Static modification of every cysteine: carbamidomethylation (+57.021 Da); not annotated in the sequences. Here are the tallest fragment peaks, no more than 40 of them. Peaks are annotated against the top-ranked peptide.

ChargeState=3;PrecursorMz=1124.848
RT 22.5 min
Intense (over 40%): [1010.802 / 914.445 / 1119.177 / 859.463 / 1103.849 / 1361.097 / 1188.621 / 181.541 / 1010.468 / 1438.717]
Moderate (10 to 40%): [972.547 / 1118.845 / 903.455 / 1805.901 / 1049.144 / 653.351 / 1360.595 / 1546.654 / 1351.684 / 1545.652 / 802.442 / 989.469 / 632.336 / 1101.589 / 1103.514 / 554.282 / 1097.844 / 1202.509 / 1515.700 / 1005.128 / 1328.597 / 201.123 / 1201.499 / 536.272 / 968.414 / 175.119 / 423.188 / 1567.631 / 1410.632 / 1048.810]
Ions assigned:
* 175.119 = y1
* 632.336 = y5
* 802.442 = y7
* 859.463 = y8
* 972.547 = y9
* 1101.589 = y10
* 1188.621 = y11
* 1351.684 = y12
* 1438.717 = y13
* 1805.901 = y17
* 903.455 = y17 2+
* 1360.595 = y24 2+
* 1010.468 = y27 3+
* 1048.810 = y28 3+
* 554.282 = b5
* 653.351 = b6
* 1567.631 = b13
* 1328.597 = y24-CH4SO 2+
* 423.188 = b4-H2O
* 536.272 = b5-H2O
* 201.123 = a2
* 1103.514 = parent-CH4SO 3+
* 1118.845 = parent-H2O 3+
* 1119.177 = parent-NH3 3+
* 1010.802 = y27 3+ iso1
* 1049.144 = y28 3+ iso1
* 1103.849 = parent-CH4SO 3+ iso1
* 1361.097 = y24 2+ iso1
Best candidate: EVDPLVYNM[Oxidation]SHEDPGNVSYSEIGGLSEQIR, carrying a sodium ion in place of a proton (+21.982 Da) at an undetermined site (tentative, 40%)

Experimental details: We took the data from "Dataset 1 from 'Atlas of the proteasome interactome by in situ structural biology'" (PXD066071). Source species: Homo sapiens. Sample conditions: treatment: in situ SDA crosslinking with UV; fraction: SEC fraction 5. The peptides result from digestion with trypsin. For these measurements the instrument was Orbitrap Eclipse.